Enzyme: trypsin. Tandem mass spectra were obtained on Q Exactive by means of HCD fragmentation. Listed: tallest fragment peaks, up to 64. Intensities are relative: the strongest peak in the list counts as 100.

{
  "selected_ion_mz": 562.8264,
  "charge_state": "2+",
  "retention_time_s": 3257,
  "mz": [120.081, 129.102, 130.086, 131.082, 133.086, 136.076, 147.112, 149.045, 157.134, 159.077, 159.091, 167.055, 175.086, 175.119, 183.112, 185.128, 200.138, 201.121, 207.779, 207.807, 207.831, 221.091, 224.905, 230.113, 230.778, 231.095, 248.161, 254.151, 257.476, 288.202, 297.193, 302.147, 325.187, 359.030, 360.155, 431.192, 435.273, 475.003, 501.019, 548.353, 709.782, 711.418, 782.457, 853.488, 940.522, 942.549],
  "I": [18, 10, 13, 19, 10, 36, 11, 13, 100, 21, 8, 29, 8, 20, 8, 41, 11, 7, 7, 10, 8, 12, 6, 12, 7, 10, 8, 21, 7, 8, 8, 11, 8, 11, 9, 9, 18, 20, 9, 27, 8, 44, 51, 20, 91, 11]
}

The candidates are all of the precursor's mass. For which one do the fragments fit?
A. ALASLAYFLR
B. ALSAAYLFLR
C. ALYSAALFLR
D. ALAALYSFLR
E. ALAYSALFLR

Choose B, ALSAAYLFLR.

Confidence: high
Peak identities: {"120.08": "imm(F)", "131.08": "int(SA-CO)", "136.08": "imm(Y)", "157.13": "a2", "159.08": "int(SA)", "175.12": "y1", "183.11": "int(LS-H2O)", "185.13": "b2", "201.12": "int(LS)", "230.11": "int(SAA)", "254.15": "b3-H2O", "288.20": "y2", "325.19": "b4-H2O", "435.27": "y3", "548.35": "y4", "711.42": "y5", "782.46": "y6", "853.49": "y7", "940.52": "y8"}